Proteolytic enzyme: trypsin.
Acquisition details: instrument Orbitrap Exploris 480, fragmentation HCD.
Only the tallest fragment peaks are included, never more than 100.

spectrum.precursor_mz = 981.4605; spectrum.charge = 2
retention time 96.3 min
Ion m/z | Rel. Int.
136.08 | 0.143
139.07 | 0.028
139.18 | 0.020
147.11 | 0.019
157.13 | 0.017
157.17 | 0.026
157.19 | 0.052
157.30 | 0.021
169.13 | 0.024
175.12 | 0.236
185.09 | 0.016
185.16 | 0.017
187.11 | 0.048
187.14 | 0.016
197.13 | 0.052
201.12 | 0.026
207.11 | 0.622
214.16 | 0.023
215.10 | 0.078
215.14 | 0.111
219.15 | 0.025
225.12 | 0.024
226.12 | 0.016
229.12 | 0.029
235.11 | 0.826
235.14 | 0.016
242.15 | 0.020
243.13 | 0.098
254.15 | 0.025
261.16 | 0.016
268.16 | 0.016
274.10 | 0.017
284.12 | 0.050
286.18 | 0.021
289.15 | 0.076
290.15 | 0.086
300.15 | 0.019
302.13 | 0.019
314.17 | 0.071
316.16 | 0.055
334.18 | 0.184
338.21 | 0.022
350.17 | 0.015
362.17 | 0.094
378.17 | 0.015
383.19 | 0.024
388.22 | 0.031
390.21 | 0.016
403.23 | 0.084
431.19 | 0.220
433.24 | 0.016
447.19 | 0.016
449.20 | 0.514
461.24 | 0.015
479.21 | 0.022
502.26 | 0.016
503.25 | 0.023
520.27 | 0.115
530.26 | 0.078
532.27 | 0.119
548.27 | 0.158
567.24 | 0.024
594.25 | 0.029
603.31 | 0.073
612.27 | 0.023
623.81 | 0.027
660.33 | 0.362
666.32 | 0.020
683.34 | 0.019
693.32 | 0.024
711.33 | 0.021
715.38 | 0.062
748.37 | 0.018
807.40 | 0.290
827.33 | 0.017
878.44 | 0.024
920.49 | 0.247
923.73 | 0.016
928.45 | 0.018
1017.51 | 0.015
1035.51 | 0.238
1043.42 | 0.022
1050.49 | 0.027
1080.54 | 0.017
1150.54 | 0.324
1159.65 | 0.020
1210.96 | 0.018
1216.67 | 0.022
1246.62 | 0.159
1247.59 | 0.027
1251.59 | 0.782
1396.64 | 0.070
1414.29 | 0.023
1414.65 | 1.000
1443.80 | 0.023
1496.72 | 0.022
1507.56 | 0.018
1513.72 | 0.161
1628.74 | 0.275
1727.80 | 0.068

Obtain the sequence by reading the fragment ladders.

Precursor m/z 981.4605, charge 2+, neutral mass 1960.906 Da.

From the C-terminus, the y series, with water plus one proton (19.018) as its origin:
y1 175.12: +156.10 = R
y2 290.15: +115.03 = D
y3 403.23: +113.08 = L/I
y4 532.27: +129.04 = E
y5 603.31: +71.04 = A
y6 660.33: +57.02 = G
y7 807.40: +147.07 = F
y8 920.49: +113.09 = L/I
y9 1035.51: +115.02 = D
y10 1150.54: +115.03 = D
y11 1251.59: +101.05 = T
y12 1414.65: +163.06 = Y
y13 1513.72: +99.07 = V
y14 1628.74: +115.02 = D
y15 1727.80: +99.06 = V
Last y -> MH+ (whole peptide): 234.11 = perhaps A + Y, or F + S, or H + P (order unknown)

b ladder, read from the N-terminal end, beginning with a proton (1.007):
b2 235.11: +234.10 = perhaps A + Y, or F + S, or H + P (order unknown)
b3 334.18: +99.07 = V
b4 449.20: +115.02 = D
b5 548.27: +99.07 = V
b6 711.33: +163.06 = Y

The steps fix [234.10 Da]VDVYTDDLFGAELDR, where a mass stands for residues that they leave open. I and L are not distinguished.

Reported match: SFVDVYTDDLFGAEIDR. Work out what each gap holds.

234.10 Da is SF, whose residues add up to 234.100.
Calculated mass 1960.905 Da; observed 1960.906 Da.

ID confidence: 99%
Marked peaks: 175.12: y1+; 290.15: y2+; 403.23: y3+; 532.27: y4+; 603.31: y5+; 660.33: y6+; 807.40: y7+; 920.49: y8+; 1035.51: y9+; 1150.54: y10+; 1251.59: y11+; 1414.65: y12+; 1513.72: y13+; 1628.74: y14+; 1727.80: y15+; 235.11: b2+; 334.18: b3+; 449.20: b4+; 548.27: b5+; 711.33: b6+; 1017.51: y9-H2O+; 1396.64: y12-H2O+; 316.16: b3-H2O+; 431.19: b4-H2O+; 530.26: b5-H2O+; 693.32: b6-H2O+; 207.11: a2+; 520.27: a5+; 683.34: a6+; 187.11: int. VD-CO; 201.12: int. DL-CO; 215.10: int. VD; 215.14: int. EI-CO; 225.12: int. EI-H2O; 229.12: int. DL; 243.13: int. EI; 261.16: int. LF; 314.17: int. VDV; 362.17: int. FVD; 378.17: int. DVY; 479.21: int. DVYT; 136.08: imm(Y)
Likely interfering peptide: GLGGLHLLVNNAGIGGPSAPVGDYPLDGWK, charge 3, m/z 982.18; its peaks: 147.11: y1+; 390.21: y3+; 715.38: y6+; 878.44: y7+; 1050.49: y9+; 1159.65: b12+; 1246.62: y11+; 1443.80: b16+